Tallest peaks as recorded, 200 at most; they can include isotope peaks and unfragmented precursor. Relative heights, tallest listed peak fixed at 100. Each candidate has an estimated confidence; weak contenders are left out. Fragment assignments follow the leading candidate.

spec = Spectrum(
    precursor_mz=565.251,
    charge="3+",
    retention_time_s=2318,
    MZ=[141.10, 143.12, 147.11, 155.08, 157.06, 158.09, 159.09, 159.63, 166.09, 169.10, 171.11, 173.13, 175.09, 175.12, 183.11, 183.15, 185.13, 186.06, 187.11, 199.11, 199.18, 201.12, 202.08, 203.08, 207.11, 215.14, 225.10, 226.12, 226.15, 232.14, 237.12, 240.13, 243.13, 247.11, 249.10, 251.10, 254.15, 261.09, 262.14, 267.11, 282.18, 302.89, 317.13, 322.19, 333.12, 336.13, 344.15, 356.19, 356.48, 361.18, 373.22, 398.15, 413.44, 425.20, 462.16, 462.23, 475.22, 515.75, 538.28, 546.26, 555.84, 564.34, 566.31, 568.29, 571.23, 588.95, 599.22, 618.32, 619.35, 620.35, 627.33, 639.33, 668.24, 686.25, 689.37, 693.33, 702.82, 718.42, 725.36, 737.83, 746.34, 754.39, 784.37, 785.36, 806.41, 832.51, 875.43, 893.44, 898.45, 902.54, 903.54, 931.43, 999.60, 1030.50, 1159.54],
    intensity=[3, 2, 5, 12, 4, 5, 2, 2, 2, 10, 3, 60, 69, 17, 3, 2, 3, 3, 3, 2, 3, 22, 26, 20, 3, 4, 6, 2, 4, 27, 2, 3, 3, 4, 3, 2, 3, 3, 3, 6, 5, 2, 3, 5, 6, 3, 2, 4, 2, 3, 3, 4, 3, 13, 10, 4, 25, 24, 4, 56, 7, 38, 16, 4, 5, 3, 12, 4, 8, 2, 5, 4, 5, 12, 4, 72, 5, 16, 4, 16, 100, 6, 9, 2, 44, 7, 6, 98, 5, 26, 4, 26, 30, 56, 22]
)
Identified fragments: 175.12 -> y1 +R; 232.14 -> y2 +G; 361.18 -> y3 +E; 475.22 -> y4 +N; 546.26 -> y5 +A; 693.33 -> y6 +F; 806.41 -> y7 +L; 893.44 -> y8 +S; 1030.50 -> y9 +H; 515.75 -> y9++; 1159.54 -> y10 +E; 702.82 -> y12++ +NM; 746.34 -> y13++ +S; 158.09 -> y1-NH3; 344.15 -> y3-NH3; 875.43 -> y8-H2O; 737.83 -> y13-NH3++; 175.09 -> a2; 173.13 -> int. SL-CO; 183.11 -> int. SL-H2O; 201.12 -> int. SL; 202.08 -> int. SN; 225.10 -> int. HS; 249.10 -> int. EH-H2O; 261.09 -> int. ME; 267.11 -> int. EH; 333.12 -> int. MSN; 462.16 -> int. SNME
Top hit: AMSNMEHSLFANEGR
ID confidence: 99%
Modified residues: none
Elemental formula: C69H108N22O24S2
Calculated monoisotopic mass: 1692.7348 Da
Matched intensity: 65%
Bonds covered: 12 of 14
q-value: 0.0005
Neutral mass: 1692.731 Da

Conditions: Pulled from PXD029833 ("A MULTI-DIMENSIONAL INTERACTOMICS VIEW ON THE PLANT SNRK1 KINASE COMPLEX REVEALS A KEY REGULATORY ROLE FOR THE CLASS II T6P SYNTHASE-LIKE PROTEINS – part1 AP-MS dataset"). This sample is of Arabidopsis thaliana origin. GSrhino tag affinity purification on IgG magnetic beads from total protein extracts (some with DSP cross-linking or digitonin, or TAP), on-bead or in-solution Trypsin/Lys-C digestion, label-free LC-MS/MS on LTQ Orbitrap Velos or Q Exactive. Enzyme used for proteolysis: trypsin.